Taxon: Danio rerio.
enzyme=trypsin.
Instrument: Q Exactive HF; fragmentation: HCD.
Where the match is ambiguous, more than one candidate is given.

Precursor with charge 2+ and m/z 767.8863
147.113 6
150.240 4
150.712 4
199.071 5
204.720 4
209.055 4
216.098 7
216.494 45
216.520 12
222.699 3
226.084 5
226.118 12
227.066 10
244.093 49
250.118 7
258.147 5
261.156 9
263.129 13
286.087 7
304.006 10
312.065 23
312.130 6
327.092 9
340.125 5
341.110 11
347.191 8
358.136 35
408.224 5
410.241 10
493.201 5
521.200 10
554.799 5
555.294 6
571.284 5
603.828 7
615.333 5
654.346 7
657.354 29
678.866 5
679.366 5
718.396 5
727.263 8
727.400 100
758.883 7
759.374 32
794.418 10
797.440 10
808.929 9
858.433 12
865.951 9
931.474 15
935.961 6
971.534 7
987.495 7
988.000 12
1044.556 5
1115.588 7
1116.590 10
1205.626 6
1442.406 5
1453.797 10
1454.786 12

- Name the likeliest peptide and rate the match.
  QSNPHISTVYFNK (0.99)

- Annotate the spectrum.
  147.113 [y1], 199.071 [b2-NH3], 216.098 [b2], 261.156 [y2], 312.130 [b3-H2O], 408.224 [y3], 554.799 [y9++], 571.284 [y4], 758.883 [precursor-H2O++], 759.374 [precursor-NH3++], 858.433 [y7], 971.534 [y8], 1205.626 [y10]

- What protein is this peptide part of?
  Sidoreflexin (sfxn3, A1L257), residues 308 to 320.

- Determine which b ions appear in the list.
  b2.

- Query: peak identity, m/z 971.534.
  For m/z 971.534, the assignment is y8: the last 8 residues (ISTVYFNK), charge 1+.

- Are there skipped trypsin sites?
  No missed sites.